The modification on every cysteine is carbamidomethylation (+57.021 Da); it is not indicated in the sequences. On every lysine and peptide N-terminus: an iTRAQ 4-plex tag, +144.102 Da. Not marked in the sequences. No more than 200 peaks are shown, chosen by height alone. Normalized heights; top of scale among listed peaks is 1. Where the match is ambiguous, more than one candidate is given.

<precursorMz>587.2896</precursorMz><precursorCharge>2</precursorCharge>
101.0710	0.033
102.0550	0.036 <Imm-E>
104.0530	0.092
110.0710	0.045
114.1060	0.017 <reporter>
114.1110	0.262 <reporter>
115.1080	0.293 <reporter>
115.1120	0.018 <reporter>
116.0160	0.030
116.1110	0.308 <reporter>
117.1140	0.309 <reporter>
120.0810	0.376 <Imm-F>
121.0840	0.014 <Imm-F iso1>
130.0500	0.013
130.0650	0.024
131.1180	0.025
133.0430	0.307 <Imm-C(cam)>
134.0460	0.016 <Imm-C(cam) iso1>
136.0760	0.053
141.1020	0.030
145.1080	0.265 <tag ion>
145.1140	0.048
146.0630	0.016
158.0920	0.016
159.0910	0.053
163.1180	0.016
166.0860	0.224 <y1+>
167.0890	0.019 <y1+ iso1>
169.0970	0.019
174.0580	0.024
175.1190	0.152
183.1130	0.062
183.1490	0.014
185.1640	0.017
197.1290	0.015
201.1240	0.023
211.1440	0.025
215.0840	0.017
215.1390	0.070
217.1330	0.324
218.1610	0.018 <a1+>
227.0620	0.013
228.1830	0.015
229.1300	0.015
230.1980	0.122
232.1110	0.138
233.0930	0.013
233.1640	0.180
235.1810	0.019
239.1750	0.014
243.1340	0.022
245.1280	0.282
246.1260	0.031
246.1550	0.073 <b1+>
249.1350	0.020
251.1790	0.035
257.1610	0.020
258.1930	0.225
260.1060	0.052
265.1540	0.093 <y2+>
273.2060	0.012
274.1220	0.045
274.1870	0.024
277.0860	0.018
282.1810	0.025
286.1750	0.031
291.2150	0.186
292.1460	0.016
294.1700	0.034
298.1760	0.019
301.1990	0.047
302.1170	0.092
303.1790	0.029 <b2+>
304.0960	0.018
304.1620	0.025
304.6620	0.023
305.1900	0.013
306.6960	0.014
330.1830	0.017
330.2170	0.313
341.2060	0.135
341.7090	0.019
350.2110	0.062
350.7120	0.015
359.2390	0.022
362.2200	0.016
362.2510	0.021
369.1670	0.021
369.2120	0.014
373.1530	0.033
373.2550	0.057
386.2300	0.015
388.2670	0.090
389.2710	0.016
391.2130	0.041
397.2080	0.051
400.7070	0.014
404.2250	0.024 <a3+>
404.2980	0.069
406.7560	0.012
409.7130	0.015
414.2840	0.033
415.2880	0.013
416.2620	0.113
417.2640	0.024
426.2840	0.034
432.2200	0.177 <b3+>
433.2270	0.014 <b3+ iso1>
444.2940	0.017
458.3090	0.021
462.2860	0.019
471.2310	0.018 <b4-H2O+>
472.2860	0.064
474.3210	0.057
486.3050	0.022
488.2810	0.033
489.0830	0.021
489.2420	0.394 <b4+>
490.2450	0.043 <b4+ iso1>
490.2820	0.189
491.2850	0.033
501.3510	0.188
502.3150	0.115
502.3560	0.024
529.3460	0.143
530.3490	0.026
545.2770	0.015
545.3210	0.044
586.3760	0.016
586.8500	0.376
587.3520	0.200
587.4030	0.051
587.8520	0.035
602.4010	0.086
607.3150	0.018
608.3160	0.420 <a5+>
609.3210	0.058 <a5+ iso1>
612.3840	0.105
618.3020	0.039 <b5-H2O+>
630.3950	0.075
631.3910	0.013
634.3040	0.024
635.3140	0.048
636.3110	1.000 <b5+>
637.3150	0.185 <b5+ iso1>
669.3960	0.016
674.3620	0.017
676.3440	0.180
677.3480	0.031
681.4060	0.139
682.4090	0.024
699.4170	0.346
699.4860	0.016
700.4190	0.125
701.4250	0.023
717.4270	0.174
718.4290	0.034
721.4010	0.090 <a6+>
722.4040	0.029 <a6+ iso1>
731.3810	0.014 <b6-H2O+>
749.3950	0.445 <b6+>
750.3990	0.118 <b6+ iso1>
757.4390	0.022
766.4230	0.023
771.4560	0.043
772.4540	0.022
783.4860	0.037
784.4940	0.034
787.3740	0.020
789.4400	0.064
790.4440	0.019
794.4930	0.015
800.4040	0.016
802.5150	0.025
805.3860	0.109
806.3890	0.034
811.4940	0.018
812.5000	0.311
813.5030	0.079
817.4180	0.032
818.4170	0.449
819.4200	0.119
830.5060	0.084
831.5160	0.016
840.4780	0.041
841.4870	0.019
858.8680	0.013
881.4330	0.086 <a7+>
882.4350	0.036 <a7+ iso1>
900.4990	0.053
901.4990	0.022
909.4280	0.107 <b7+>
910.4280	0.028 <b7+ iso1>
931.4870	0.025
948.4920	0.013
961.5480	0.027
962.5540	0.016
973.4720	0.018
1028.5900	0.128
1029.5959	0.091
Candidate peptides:
- TGEGFLCVF | 0.99
PTMs: only the fixed ones
Chemical formula: C51[13C]3H80N11[15N]O15S
Precursor mass error: -1.0 ppm
Order taken from the database: none

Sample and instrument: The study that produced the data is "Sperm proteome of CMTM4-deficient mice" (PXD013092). Sampled organism(s): Mus musculus. Sample conditions: material: sperm; itraq mix: Cmtm4 knockout and wild type. The digesting enzyme was trypsin. Acquisition instrument: Q Exactive.